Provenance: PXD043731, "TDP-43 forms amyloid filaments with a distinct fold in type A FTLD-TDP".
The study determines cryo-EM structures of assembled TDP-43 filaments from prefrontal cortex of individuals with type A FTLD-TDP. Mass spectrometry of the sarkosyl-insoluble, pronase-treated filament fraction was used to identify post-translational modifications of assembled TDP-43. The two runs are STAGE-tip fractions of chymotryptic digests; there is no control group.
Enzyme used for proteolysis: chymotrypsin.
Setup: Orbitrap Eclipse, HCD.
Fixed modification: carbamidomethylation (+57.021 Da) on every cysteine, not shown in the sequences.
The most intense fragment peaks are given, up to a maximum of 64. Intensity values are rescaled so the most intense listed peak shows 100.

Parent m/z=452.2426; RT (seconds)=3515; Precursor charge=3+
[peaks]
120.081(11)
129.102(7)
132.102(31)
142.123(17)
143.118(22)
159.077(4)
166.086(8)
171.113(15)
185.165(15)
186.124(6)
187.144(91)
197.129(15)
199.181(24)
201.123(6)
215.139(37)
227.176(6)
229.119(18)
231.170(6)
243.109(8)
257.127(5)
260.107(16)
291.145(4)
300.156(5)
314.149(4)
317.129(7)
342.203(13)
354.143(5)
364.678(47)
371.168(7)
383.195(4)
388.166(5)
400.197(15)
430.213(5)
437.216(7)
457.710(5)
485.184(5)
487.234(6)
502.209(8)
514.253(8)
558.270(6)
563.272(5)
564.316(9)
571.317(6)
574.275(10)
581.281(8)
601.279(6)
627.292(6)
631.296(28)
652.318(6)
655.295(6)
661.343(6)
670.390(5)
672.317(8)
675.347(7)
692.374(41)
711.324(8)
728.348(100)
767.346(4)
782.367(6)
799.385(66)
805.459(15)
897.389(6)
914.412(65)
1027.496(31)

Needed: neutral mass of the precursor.
By the relation M = (m/z − 1.00728) × 3, M is 1353.706 Da.

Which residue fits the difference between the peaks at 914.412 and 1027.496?
Spacing 113.084 -> leucine or isoleucine (L/I), residue mass 113.084.

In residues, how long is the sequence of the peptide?
Length: 12 residues.

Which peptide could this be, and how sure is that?
* ITIIDAPGHRDF - very strong, 99%

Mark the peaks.
728.348: y6 | 187.144: a2 | 799.385: y7 | 914.412: y8 | 364.678: y6 2+ | 215.139: b2 | 1027.496: y9 | 631.296: y5 | 199.181: int. II-CO | 229.119: int. ID | 400.197: y7 2+ | 197.129: b2-H2O | 342.203: int. IID | 120.081: imm(F) | 574.275: y4 | 514.253: y9 2+ | 166.086: y1 | 711.324: y6-NH3 | 437.216: y3 | 227.176: int. II | 897.389: y8-NH3 | 782.367: y7-NH3 | 201.123: int. ID-CO | 563.272: int. PGHRD | 300.156: int. IDA | 457.710: y8 2+

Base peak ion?
For m/z 728.348, the assignment is y6: the last 6 residues (PGHRDF), charge 1+.

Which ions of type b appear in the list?
b2.

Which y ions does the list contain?
y1, y3, y4, y5, y6, y7, y8 and y9.